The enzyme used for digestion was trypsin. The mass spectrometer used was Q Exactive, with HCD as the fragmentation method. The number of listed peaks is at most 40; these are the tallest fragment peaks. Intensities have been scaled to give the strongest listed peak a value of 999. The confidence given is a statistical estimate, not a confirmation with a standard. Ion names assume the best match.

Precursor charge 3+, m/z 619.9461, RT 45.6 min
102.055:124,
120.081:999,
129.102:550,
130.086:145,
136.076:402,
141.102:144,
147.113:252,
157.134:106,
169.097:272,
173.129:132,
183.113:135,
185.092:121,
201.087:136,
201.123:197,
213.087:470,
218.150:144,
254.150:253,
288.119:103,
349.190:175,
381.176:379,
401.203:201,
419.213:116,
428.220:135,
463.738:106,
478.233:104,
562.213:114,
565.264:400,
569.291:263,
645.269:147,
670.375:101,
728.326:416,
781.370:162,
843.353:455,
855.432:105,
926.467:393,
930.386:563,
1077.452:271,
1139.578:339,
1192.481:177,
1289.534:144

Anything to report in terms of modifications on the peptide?
Nope.

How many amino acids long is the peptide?
Residues: 17.

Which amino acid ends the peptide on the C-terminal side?
It is lysine (K).

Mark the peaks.
mz,ion
147.113,y1
218.150,y2
349.190,y3
478.233,y4
565.264,y5
728.326,y6
843.353,y7
930.386,y8
1077.452,y9
1192.481,y10
1289.534,y11
645.269,y11++
201.123,b2
401.203,b4
569.291,b6
781.370,b8
129.102,y1-H2O
130.086,y1-NH3
183.113,b2-H2O
254.150,b3-H2O
173.129,a2
141.102,internal PA-CO
169.097,internal PA
185.092,internal PD-CO
201.087,internal AE
213.087,internal PD
288.119,internal SAE
381.176,internal PAPD
562.213,internal PDFSD
102.055,Imm-E
120.081,Imm-F
136.076,Imm-Y

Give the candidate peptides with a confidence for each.
LSAEPAPDFSDYSEMAK [99%]

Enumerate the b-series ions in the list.
b2, b4, b6 and b8.